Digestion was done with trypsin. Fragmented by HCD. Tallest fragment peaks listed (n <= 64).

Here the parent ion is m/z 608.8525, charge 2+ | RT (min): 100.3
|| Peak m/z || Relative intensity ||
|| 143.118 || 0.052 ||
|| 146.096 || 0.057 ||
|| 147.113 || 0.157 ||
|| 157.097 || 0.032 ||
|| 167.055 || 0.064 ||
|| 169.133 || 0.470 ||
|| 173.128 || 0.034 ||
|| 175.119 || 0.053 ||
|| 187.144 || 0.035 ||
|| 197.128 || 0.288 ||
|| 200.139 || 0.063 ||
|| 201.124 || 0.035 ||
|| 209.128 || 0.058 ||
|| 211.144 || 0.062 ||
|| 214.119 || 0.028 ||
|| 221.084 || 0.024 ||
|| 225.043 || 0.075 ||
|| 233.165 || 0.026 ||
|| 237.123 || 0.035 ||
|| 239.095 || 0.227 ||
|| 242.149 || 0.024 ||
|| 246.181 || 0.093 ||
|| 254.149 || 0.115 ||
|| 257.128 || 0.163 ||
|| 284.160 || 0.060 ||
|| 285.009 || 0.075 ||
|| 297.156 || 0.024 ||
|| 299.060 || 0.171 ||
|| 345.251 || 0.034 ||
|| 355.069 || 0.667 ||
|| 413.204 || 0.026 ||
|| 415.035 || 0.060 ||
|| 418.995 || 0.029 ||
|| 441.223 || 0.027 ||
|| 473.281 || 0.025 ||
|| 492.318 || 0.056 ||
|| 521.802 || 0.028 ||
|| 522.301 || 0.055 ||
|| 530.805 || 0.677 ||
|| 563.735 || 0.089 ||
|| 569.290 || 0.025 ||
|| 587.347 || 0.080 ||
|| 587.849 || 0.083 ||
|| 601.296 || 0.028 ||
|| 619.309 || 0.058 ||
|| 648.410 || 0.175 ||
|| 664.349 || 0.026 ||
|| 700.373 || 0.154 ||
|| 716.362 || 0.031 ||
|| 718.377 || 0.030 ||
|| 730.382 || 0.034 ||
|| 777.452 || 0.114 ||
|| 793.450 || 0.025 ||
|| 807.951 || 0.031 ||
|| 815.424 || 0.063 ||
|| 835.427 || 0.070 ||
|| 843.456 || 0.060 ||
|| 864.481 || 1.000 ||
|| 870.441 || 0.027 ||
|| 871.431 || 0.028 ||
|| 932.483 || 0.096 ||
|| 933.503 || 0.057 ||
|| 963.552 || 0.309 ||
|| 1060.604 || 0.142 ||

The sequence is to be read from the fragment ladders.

The precursor m/z of 608.8525 at charge 2+ translates to a neutral mass of 1215.690 Da.

y series from the C-terminal end, starting value H2O + H+ (19.018):
y1 147.113: +128.095 = K
y2 246.181: +99.068 = V
y3 345.251: +99.070 = V
y4 492.318: +147.067 = F
y? 648.410: +156.092 = possibly R, or G + V (order not shown)
y? 777.452: +129.042 = E
y? 864.481: +87.029 = S
y? 963.552: +99.071 = V
y? 1060.604: +97.052 = P
Gap from the last y ion to MH+: 156.09 = possibly R, or G + V (order not shown)

We read the b series from the N-terminus, starting from a proton (1.007):
b? 157.097: +156.090 = possibly R, or G + V (order not shown)
b? 254.149: +97.052 = P
b? 569.290: +315.141 = possibly E + W (order not shown)

Partial sequence: [156.090]PVSE[156.092]FVVK.

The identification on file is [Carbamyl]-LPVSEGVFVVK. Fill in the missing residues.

The gap of 156.090 is [Carbamyl]-L, calculated 156.090.
The gap of 156.092 is GV, calculated 156.090.
Total: 1215.686 Da calculated, 1215.690 Da from the precursor.

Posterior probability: 99%
Peak identities:
ion	m/z
y1	147.113
b1	157.097
int(PV-28)	169.133
int(PV)	197.128
y2	246.181
b2	254.149
int(PVS)	284.160
y3	345.251
int(PVSE)	413.204
y9-18(2+)	473.281
y4	492.318
y10-18(2+)	521.802
y10(2+)	530.805
b5	569.290
y6	648.410
y7	777.452
y8	864.481
y9	963.552
y10	1060.604